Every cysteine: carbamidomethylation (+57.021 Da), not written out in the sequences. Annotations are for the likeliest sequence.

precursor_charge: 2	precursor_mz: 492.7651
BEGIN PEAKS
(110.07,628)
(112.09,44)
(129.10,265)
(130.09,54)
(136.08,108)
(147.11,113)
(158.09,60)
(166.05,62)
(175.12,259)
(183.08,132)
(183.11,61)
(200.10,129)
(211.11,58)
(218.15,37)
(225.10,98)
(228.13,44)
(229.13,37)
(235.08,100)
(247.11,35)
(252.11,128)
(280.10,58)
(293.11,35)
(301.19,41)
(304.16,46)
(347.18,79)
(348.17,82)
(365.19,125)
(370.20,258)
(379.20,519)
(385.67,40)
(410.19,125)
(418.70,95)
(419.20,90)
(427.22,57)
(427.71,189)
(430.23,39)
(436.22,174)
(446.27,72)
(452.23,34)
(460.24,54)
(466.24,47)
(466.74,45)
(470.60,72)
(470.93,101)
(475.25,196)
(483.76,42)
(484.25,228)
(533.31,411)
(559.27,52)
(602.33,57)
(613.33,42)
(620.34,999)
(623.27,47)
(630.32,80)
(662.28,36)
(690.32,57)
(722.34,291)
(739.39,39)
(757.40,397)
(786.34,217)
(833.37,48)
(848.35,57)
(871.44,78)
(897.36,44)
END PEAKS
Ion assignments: 175.12 y_1+ +R; 446.27 y_4+ +SLA; 533.31 y_5+ +S; 620.34 y_6+ +S; 757.40 y_7+ +H; 379.20 y_7++; 871.44 y_8+ +N; 436.22 y_8++; 228.13 b_2+ +IN; 365.19 b_3+ +H; 452.23 b_4+ +S; 158.09 y_1-NH3+; 229.13 y_2-NH3+; 602.33 y_6-H2O+; 427.22 y_8-H2O++; 427.71 y_8-NH3++; 211.11 b_2-NH3+; 347.18 b_3-H2O+; 348.17 b_3-NH3+; 483.76 prec-H2O++; 484.25 prec-NH3++; 225.10 int. HS; 252.11 int. NH; 110.07 imm. H; 112.09 imm. R-NH3
Candidate sequences:
* INHSSSLAR - 99%
PTMs: none; Calculated mass: 983.5148 Da; Intensity explained: 59%; Bond coverage: 6 of 8; From protein: Protein furry homolog-like (FRYL, O94915); Position in protein: 1967-1975; Neutral mass: 983.516 Da; Order not fixed by the main ion series: S6-A8

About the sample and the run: The sample is from Homo sapiens. Recorded for this sample: material: cell line; strain: PEO1. Proteins were proteolysed with trypsin. MS2 fragmentation method: HCD.